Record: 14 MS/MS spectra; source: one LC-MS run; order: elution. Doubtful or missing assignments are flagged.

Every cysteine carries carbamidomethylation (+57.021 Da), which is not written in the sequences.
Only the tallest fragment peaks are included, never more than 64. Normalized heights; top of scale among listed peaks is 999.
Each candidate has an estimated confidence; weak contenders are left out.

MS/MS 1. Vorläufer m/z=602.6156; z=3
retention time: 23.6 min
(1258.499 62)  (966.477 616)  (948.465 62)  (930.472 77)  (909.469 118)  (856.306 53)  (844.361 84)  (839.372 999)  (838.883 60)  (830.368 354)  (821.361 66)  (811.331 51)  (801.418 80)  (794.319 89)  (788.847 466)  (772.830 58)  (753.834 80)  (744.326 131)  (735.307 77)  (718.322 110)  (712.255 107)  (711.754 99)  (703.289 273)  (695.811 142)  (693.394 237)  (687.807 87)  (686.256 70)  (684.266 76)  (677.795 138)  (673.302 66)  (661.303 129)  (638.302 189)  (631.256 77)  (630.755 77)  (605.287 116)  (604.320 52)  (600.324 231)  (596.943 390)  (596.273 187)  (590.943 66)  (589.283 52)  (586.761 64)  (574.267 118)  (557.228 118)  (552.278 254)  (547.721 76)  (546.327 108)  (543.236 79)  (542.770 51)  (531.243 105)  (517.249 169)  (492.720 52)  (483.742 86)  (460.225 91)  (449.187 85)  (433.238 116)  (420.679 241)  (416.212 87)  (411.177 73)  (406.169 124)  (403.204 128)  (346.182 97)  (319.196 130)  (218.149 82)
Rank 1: KTAN[+0.9840]DGDHGSEFLNTAK (0.98)
Theoretical neutral mass: 1804.8228 Da
Precursor error: +1.2 ppm
Peak labels:
839.37 y(16)^2+
966.48 y(9)
788.85 y(15)^2+
596.94 precursor-NH3^3+
830.37 b(16)^2+
703.29 b(7)
552.28 y(10)^2+
420.68 b(8)^2+
693.39 y(6)
638.30 y(12)^2+
695.81 y(13)^2+
744.33 b(14)^2+
319.20 y(3)
403.20 y(7)-NH3^2+
557.23 b(11)^2+
909.47 y(8)
433.24 y(4)
546.33 y(5)
531.24 b(5)
416.21 b(4)
483.74 y(9)^2+
449.19 b(9)^2+
218.15 y(2)
735.31 b(14)-H2O^2+
631.26 b(12)^2+ isotope
630.76 b(12)^2+
686.26 b(7)-NH3
821.36 b(16)-H2O^2+
948.47 y(9)-H2O

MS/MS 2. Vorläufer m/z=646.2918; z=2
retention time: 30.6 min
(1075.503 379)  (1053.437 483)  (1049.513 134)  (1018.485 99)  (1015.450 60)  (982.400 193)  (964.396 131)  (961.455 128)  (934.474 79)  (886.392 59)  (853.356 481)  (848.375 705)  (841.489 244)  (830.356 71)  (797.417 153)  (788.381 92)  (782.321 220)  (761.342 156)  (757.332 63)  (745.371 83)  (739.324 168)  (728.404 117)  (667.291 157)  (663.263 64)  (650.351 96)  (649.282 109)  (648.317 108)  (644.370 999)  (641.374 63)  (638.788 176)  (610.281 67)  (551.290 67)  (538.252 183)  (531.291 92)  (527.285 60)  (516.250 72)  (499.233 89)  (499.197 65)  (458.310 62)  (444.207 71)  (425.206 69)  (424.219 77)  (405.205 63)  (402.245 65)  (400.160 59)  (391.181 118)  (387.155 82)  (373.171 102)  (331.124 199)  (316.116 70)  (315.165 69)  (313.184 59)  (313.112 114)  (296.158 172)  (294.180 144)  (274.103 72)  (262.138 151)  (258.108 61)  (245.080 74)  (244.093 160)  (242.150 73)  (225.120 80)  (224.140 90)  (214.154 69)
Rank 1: [+42.0106]-SSGGLSDDEINR (0.70)
Peak labels:
848.38 y(7)
1075.50 y(10)
331.12 b(4)
538.25 y(10)^2+
761.34 y(6)
961.46 y(8)
313.11 b(4)-H2O
373.17 int. GLSD
1018.49 y(9)
531.29 y(4)
274.10 b(3)
830.36 y(7)-H2O
444.21 b(5)
315.17 int. SGGL
402.25 y(3)

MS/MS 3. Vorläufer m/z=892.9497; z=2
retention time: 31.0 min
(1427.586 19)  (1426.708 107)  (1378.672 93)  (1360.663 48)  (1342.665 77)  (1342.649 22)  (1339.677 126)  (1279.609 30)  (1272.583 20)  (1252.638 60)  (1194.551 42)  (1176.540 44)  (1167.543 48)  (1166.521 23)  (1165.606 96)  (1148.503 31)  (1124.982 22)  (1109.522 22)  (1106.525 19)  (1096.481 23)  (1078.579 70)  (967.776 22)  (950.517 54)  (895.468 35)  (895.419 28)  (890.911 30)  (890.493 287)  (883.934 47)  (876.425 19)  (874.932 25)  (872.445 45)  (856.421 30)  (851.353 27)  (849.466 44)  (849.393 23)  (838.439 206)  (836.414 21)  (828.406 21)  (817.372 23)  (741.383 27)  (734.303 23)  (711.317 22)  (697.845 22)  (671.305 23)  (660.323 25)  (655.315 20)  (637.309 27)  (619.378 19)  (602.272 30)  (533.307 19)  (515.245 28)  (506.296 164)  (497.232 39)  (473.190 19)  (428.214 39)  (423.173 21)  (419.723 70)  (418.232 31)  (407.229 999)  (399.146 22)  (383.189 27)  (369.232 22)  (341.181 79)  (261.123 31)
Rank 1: IASSSSSSQTTELVPYK (0.99)
Theoretical neutral mass: 1783.8840 Da
Precursor error: +0.5 ppm
Termini: one end was not made by the enzyme
Peak labels:
407.23 y(3)
506.30 y(4)
1339.68 y(12)
1426.71 y(13)
1165.61 y(10)
1378.67 b(14)
341.18 b(4)-H2O
1078.58 y(9)
1252.64 y(11)
950.52 y(8)
1360.66 b(14)-H2O
883.93 precursor-H2O^2+
849.47 y(7)
428.21 b(5)-H2O
1148.50 b(12)-H2O
261.12 int. PY
602.27 b(7)-H2O
1279.61 b(13)
515.25 b(6)-H2O
817.37 b(9)-H2O
1166.52 b(12)
836.41 y(16)^2+
619.38 y(5)

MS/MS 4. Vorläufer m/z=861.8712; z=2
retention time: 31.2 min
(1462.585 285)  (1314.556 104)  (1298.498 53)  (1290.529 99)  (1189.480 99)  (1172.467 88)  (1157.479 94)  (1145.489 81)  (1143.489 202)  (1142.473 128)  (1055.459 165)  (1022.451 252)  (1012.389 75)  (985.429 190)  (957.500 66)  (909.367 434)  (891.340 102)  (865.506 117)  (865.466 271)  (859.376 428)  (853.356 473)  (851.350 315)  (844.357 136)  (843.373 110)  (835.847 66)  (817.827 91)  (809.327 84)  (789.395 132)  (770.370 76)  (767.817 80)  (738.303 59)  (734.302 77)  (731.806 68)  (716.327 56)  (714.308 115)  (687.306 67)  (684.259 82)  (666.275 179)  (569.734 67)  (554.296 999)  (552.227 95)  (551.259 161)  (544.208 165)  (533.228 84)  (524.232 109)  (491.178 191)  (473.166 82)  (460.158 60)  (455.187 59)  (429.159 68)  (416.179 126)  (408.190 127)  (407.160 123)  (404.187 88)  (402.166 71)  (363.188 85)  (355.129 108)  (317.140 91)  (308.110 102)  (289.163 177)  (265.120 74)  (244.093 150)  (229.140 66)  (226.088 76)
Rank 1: QDYTASASTEDEFEK with an M+2 precursor (0.30)
Peak labels:
491.18 b(4)-NH3
666.28 b(6)
1055.46 y(9)
244.09 b(2)
1142.47 y(10)
407.16 b(3)
1314.56 y(12)
1298.50 b(12)

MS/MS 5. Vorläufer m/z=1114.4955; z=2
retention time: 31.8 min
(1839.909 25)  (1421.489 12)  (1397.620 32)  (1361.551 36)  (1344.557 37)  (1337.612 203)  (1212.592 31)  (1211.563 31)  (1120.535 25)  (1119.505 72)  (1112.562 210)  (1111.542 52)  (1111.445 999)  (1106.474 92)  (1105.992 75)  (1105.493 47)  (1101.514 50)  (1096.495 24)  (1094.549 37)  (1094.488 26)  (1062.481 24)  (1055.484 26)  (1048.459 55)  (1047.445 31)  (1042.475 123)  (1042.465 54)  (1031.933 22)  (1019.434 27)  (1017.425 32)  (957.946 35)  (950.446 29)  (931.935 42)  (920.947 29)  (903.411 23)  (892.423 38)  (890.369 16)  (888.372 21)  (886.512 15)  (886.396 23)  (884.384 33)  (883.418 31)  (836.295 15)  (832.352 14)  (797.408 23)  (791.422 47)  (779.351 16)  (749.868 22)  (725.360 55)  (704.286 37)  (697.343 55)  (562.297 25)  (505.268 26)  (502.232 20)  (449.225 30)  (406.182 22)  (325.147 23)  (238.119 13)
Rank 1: SGPPYSN[+0.9840]GAANGVGDSAYGAASTR (0.60); else SGPPYSNGAAN[+0.9840]GVGDSAYGAASTR (0.25)
The site of the modification is ambiguous.
Peak labels (first sequence):
1105.99 precursor-NH3^2+
725.36 y(7)
1042.47 y(22)^2+
1105.49 precursor-H2O^2+
704.29 b(7)
1017.43 b(11)
883.42 y(9)
1211.56 y(13)
1055.48 y(11)
505.27 y(5)
562.30 y(6)
1062.48 y(23)-NH3^2+
502.23 b(5)
832.35 b(9)

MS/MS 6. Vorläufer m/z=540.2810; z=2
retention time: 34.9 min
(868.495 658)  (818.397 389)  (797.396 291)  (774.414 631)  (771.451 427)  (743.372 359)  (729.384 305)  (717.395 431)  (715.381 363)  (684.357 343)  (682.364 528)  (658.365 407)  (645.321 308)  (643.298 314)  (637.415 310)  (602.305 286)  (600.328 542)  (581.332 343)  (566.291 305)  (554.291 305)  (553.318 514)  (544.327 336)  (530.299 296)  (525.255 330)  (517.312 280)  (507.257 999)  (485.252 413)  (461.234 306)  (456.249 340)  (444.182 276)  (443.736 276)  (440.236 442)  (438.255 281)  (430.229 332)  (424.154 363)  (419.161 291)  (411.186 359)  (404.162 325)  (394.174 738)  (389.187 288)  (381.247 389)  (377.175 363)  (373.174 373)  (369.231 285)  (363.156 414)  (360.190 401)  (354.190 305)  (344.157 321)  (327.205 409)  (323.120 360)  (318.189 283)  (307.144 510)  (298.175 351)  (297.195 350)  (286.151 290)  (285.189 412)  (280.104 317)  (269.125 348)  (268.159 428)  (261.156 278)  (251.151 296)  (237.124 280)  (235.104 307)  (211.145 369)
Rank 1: SAFGPILSCK (0.85)
Theoretical neutral mass: 1078.5481 Da
Precursor error: -0.6 ppm
Termini: one end was not made by the enzyme
Peak labels:
507.26 y(4)
394.17 y(3)
774.41 y(7)
307.14 y(2)
717.40 y(6)

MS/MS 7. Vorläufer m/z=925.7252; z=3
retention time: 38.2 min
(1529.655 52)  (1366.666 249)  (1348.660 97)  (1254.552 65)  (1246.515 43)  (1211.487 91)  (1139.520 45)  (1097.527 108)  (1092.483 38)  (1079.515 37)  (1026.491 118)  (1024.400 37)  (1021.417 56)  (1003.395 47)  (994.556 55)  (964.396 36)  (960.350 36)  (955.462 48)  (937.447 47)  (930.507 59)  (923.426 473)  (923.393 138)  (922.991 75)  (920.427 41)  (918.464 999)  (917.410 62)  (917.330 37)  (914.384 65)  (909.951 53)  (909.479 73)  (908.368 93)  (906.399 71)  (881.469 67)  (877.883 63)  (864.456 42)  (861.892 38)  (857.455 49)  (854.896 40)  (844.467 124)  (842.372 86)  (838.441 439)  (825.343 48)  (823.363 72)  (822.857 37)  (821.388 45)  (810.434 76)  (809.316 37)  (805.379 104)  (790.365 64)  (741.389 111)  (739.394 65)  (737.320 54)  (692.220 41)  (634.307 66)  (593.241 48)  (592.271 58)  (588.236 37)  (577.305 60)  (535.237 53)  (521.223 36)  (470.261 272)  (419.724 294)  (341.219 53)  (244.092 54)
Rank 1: [+42.0106]-MYQGAGGEAGGPGASGMDDDAPPASGGAGPK (0.30)
Peak labels:
838.44 y(10)
419.72 y(10)^2+
741.39 y(9)
909.48 y(11)
906.40 y(21)^2+
1254.55 y(14)
877.88 y(20)^2+
1021.42 b(11)
244.09 int. GGE
1529.66 y(17)
593.24 b(5)
1003.40 b(11)-H2O
1139.52 y(13)
1246.52 b(14)
964.40 b(10)

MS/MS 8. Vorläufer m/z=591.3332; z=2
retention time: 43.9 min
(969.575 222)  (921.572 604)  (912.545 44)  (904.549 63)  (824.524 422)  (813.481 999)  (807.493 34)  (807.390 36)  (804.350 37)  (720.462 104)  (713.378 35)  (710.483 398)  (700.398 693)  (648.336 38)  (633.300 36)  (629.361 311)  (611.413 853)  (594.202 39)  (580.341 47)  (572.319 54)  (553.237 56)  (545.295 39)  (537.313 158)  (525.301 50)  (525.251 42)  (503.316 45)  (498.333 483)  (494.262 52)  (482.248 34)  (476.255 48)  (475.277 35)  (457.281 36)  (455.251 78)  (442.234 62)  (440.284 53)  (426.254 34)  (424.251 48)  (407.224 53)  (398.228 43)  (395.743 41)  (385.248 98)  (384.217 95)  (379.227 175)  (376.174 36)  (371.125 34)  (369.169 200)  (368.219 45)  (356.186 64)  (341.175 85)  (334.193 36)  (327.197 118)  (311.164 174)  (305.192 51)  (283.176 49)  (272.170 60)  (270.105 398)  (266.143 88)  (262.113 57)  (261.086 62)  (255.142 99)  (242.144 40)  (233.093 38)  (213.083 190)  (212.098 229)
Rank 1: [+26.0157]-DAGVIAGLNVAR (0.35)
Peak labels:
813.48 y(8)
700.40 y(7)
270.11 b(3)
629.36 y(6)
969.58 y(10)
369.17 b(4)
213.08 b(2)
327.20 int. LNV
384.22 int. GLNV
341.18 a(4)
356.19 int. AGLN
442.23 y(4)-NH3
912.55 y(9)
242.14 int. IAG
482.25 b(5)

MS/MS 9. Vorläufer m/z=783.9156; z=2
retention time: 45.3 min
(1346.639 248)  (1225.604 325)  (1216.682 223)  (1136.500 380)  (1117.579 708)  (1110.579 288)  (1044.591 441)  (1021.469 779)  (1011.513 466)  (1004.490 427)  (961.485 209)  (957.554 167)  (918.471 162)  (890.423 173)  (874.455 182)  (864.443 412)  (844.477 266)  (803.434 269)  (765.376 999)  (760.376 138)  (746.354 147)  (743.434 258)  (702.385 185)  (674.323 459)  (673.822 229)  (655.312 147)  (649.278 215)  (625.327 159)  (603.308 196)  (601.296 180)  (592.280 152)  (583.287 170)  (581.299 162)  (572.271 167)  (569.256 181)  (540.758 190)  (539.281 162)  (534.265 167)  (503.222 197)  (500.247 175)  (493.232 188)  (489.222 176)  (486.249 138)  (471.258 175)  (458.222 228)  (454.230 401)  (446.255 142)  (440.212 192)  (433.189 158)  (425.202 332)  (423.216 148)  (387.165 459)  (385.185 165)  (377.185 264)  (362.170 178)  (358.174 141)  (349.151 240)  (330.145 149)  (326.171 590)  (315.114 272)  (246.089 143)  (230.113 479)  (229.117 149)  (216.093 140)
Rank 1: AMFTASLTPEIISGK with an M+1 precursor (0.80)
Peak labels:
1044.59 y(10)
844.48 y(8)
743.43 y(7)
1216.68 y(12)
957.55 y(9)
433.19 b(4)-H2O

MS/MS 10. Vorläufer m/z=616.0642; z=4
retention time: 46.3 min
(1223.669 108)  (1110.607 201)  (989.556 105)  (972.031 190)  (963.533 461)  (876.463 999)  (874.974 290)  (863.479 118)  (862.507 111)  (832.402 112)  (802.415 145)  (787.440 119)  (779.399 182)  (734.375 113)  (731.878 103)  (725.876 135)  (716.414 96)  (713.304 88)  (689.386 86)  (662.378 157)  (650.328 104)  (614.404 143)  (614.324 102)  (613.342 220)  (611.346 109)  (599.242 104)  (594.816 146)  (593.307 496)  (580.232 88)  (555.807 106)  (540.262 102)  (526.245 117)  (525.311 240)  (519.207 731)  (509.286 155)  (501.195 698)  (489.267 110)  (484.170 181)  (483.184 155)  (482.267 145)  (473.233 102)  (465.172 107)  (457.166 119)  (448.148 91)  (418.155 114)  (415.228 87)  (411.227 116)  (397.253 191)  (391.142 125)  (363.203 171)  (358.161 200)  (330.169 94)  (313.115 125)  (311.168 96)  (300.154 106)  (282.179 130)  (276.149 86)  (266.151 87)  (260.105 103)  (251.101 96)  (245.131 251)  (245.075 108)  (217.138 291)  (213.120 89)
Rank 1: TSN[+0.9840]SQPPPAIEDLFTSLHQHIK (0.85)
Theoretical neutral mass: 2460.2285 Da
Precursor error: -0.3 ppm
Peak labels:
519.21 b(5)
501.20 b(5)-H2O
963.53 y(8)
874.97 y(15)^2+
525.31 y(4)
1110.61 y(9)
358.16 int. IED
397.25 y(3)
972.03 y(17)^2+
363.20 int. PPPA
662.38 y(5)
482.27 y(8)^2+
725.88 y(12)-NH3^2+
282.18 int. PAI
391.14 b(4)
526.25 int. PAIED
418.16 int. SN[+0.9840]SQ
734.38 y(12)^2+
1223.67 y(10)
555.81 y(9)^2+
599.24 b(6)-NH3
713.30 b(7)
266.15 int. PPA

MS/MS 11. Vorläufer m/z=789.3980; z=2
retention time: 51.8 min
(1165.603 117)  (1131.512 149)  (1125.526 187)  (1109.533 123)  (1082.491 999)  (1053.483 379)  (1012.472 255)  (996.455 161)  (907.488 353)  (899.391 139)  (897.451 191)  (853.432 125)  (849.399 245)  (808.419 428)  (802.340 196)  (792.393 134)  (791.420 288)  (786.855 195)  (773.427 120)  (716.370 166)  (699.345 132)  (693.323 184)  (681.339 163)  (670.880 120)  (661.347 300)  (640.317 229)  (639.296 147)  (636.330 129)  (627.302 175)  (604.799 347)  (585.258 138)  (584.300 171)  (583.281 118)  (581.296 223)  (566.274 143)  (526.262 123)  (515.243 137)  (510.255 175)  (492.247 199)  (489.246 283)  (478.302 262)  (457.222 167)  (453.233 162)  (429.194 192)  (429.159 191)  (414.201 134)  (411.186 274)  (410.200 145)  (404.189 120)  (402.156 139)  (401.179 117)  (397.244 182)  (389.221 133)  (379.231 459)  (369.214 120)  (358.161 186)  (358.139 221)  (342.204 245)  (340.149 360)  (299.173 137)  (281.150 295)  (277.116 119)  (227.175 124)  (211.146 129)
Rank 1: EVEAVCNPIITAVY (0.99)
Theoretical neutral mass: 1576.7807 Da
Precursor error: +0.5 ppm
Termini: one end was not made by the enzyme
Peak labels:
340.15 b(3)-H2O
281.15 y(2)
411.19 b(4)-H2O
1012.47 b(9)
802.34 b(7)
429.19 b(4)
358.16 b(3)
510.26 b(5)-H2O
453.23 y(4)
899.39 b(8)

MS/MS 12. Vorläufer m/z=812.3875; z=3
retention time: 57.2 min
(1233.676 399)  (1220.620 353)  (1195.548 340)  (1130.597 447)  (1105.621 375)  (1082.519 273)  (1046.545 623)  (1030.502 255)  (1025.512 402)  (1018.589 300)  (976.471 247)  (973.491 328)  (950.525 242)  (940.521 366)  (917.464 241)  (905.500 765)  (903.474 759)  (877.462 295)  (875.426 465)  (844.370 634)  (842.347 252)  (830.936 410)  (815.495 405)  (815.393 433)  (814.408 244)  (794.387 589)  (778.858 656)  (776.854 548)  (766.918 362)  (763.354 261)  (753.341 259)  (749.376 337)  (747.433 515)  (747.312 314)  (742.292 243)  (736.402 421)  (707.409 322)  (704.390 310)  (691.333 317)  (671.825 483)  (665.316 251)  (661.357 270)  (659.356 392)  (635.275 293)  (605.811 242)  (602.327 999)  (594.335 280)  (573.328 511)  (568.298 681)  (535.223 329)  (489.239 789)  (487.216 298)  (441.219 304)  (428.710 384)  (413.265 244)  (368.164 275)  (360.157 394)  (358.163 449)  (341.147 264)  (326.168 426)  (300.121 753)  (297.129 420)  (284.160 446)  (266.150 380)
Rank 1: WVYEGIIDDPYGEFFIAENR with an M+2 precursor (0.90)
Theoretical neutral mass: 2432.1325 Da
Peak labels:
602.33 y(5)
489.24 y(4)
671.83 y(11)^2+
1025.51 y(8)
749.38 y(6)
635.28 b(5)
1082.52 y(9)
976.47 b(8)

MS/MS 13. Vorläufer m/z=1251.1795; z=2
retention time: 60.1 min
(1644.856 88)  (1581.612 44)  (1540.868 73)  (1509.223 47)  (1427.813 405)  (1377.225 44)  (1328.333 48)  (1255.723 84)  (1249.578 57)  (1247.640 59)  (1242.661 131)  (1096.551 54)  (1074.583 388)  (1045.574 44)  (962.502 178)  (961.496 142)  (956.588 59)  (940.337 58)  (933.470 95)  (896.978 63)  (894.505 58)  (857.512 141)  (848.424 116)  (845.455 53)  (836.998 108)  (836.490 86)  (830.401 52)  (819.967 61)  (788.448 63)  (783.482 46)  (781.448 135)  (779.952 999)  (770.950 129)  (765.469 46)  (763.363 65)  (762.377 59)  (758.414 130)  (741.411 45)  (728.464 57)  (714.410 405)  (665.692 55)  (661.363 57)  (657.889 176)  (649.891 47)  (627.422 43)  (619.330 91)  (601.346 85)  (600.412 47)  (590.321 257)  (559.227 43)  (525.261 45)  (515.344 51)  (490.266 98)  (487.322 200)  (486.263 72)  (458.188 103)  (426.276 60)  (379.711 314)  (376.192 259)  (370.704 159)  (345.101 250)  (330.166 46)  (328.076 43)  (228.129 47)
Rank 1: NVIYGATEILN[+0.9840]GGELVEQLGLLGK (0.85)
Theoretical neutral mass: 2500.3425 Da
Precursor error: +0.8 ppm
Peak labels:
1074.58 b(10)
487.32 y(5)
961.50 b(9)
857.51 y(8)
1242.66 precursor-NH3^2+
848.42 b(8)
490.27 b(4)
1644.86 b(16)
1255.72 y(12)
1540.87 y(15)
956.59 y(9)
728.46 y(7)
830.40 b(8)-H2O
600.41 y(6)

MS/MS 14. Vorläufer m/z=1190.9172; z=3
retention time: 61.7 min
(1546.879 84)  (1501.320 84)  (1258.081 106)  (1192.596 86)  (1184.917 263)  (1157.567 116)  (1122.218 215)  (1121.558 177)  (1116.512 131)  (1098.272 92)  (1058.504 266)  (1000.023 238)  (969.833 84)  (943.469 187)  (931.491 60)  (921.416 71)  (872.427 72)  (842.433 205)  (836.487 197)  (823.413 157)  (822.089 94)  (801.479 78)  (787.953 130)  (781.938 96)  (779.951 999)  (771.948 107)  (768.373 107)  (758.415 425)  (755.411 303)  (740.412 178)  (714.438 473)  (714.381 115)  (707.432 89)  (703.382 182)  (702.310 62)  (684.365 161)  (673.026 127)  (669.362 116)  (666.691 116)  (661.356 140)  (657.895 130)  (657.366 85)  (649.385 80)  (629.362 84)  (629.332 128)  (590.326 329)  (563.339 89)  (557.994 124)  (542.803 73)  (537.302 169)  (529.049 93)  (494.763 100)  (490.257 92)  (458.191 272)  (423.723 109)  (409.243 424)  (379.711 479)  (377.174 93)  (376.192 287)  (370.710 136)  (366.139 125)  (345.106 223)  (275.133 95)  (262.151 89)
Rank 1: LISTETINQSEVEAVEAALNEAEADTSAFQYVK (0.60)
Peak labels:
758.42 b(7)
409.24 y(3)
755.41 y(6)
1058.50 y(9)
1184.92 precursor-H2O^3+
842.43 y(7)
943.47 y(8)
740.41 b(7)-H2O
537.30 y(4)
684.37 y(5)

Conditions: Origin (species): Arabidopsis thaliana. Sample details: extract: IgG bead affinity purification, in-gel tryptic digest. For digestion, trypsin was used. What were the spectra measured on? maXis.